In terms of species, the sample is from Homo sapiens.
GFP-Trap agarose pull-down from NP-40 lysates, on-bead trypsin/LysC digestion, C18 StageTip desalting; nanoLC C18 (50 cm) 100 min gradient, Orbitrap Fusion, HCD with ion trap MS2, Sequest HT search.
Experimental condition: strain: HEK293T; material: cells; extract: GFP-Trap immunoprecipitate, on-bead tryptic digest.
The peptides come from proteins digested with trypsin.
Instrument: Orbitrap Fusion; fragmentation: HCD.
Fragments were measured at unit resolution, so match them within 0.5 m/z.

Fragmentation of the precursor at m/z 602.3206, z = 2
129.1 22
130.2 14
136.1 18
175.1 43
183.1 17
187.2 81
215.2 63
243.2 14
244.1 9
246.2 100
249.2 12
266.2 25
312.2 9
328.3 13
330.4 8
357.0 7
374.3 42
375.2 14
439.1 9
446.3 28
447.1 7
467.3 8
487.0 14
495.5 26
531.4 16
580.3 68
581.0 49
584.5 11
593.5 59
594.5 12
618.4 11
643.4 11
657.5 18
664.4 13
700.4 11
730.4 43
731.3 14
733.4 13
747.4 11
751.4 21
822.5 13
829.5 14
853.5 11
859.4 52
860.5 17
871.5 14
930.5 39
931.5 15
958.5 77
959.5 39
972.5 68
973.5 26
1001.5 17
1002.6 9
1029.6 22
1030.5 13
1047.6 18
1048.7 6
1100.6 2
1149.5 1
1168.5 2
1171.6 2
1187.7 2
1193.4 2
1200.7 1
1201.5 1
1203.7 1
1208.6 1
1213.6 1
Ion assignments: [(175.1, "y1"), (246.2, "y2"), (446.3, "y4"), (747.4, "y7"), (374.3, "y7²⁺"), (243.2, "b2"), (871.5, "b8"), (958.5, "b9"), (1029.6, "b10"), (853.5, "b8-H2O"), (215.2, "a2"), (328.3, "a3"), (1001.5, "a10"), (730.4, "y7-NH3 or a7"), (593.5, "precursor-H2O²⁺"), (447.1, "y4 13C"), (959.5, "b9 13C"), (1030.5, "b10 13C")]
Hits:
1. QNITTAEISAR - tentative, 50%